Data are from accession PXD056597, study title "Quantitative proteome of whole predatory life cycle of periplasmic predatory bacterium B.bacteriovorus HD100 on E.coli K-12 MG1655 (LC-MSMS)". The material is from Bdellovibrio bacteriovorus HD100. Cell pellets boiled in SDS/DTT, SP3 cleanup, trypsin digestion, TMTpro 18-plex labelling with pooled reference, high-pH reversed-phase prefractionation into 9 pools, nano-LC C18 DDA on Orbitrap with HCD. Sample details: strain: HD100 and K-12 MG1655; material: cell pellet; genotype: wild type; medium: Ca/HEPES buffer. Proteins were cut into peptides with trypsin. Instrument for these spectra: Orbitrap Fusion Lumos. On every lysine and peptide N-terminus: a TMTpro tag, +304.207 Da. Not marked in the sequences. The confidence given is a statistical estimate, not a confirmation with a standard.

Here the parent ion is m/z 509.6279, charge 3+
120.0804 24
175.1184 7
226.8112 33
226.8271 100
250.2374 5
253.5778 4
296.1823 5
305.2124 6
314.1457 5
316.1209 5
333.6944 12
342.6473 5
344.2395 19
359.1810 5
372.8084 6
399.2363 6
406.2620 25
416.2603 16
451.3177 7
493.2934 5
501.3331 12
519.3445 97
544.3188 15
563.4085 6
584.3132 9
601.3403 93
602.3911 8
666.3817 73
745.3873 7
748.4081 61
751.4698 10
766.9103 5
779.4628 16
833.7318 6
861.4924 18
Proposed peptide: TLM[+15.9949]IFGQGALR
Conf.: 99%
Next best: none
Modified residues: oxidation on M3; Precursor error: +0.5 ppm; Cleavages seen: 8 of 10; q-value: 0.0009; Protein: Acyl-coenzyme A dehydrogenase (Bd2174, Q6ML47); Protein positions: 514-524; Protein's organism: Bdellovibrio bacteriovorus
Fragment ions:
ion	m/z
b2	519.3445
y6	601.3403
b3	666.3817
y7	748.4081
b1	406.2620
Imm-F	120.0804
y8	861.4924
y4	416.2603
b4	779.4628
y5	544.3188
b2-H2O	501.3331
a4	751.4698
y6-NH3	584.3132
y1	175.1184
intact tag	305.2124
y4-NH3	399.2363
int(GQGA)	314.1457